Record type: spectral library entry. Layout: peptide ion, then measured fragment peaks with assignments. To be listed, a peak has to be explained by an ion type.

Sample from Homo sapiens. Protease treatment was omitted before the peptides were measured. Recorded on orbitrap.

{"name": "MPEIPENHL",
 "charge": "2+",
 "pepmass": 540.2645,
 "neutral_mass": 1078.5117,
 "peaks": [[84.045,0.09,"imm E-18"],[86.097,1.00,"imm L/I"],[102.056,0.14,"imm E"],[104.053,0.38,"imm M"],[110.072,0.15,"imm H"],[132.102,0.12,"y(1)"],[199.109,0.11,"PE-28 internal"],[201.106,0.05,"a(2)"],[227.103,0.37,"PE internal"],[229.100,0.05,"b(2)"],[269.161,0.10,"y(2)"],[340.188,0.15,"PEI internal"],[341.146,0.06,"PEN internal"],[358.144,0.32,"b(3)"],[383.205,0.08,"y(3)"],[443.233,0.07,"a(4)"],[471.229,0.05,"b(4)"],[591.288,0.08,"y(5)-18"],[592.271,0.08,"y(5)-17"],[609.300,0.79,"y(5)"],[722.386,0.18,"y(6)"],[851.422,0.09,"y(7)"],[948.486,0.46,"y(8)"]]}
Estimated probability: 0.99

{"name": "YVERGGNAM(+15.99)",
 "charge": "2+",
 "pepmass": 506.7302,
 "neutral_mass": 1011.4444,
 "peaks": [[72.082,0.12,"imm V"],[84.046,0.02,"imm E-18"],[87.057,0.02,"imm N"],[136.076,1.00,"imm Y"],[166.054,0.88,"y(1)"],[173.093,0.15,"y(2)-64"],[235.145,0.84,"a(2)"],[237.091,0.20,"y(2)"],[263.139,0.13,"b(2)"],[415.201,0.03,"b(8)-18^2"],[557.281,0.03,"y(6)-64"],[621.280,0.03,"y(6)"],[662.323,0.03,"b(6)"],[686.323,0.34,"y(7)-64"],[732.305,0.06,"y(7)-18"],[733.296,0.15,"y(7)-17"],[748.370,0.08,"a(7)"],[750.321,0.58,"y(7)"],[759.346,0.03,"b(7)-17"],[776.372,0.55,"b(7)"],[785.390,0.08,"y(8)-64"],[819.410,0.54,"a(8)"],[829.391,0.04,"b(8)-18"],[847.410,0.30,"b(8)"],[849.388,0.16,"y(8)"]]}
Estimated probability: 0.99